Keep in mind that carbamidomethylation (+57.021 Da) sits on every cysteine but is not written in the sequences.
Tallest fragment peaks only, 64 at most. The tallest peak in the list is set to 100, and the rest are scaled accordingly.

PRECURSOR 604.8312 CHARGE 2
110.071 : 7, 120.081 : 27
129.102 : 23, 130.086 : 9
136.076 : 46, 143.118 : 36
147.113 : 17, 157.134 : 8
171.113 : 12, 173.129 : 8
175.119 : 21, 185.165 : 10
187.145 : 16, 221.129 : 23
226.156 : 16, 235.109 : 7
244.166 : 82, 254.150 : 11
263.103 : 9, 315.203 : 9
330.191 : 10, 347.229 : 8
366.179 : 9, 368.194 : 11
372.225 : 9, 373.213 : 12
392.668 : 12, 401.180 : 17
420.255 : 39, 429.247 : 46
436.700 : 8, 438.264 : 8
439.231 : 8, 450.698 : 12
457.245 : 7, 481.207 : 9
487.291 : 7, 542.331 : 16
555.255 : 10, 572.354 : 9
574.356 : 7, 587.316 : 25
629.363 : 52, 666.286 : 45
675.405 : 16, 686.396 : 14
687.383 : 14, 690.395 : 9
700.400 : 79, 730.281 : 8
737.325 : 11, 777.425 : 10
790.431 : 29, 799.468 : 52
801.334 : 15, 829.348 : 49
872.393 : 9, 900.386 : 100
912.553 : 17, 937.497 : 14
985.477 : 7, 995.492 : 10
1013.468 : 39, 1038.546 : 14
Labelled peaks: {"y1": 147.113, "y3": 347.229, "y6": 574.356, "y7": 675.405, "y8": 790.431, "y9": 937.497, "y10": 1038.546, "b2": 171.113, "y1-H2O": 129.102, "y1-NH3": 130.086, "b3-H2O": 254.150, "a2": 143.118, "a3": 244.166, "imm(F)": 120.081}
Best hit: GITFDTGGISIK
ID confidence: 0.98
Monoisotopic mass: 1207.6449 Da; Error: +2.5 ppm; Matched intensity: 23%; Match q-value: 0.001; Protein: Probable cytosol aminopeptidase (pepA, P9WHT3); Taxon: Mycobacterium tuberculosis; Neutral mass: 1207.648 Da

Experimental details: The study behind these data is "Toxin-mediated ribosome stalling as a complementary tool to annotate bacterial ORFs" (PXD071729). Sample from Mycobacterium tuberculosis H37Rv. The peptides come from proteins digested with trypsin. Data were collected on Orbitrap Eclipse.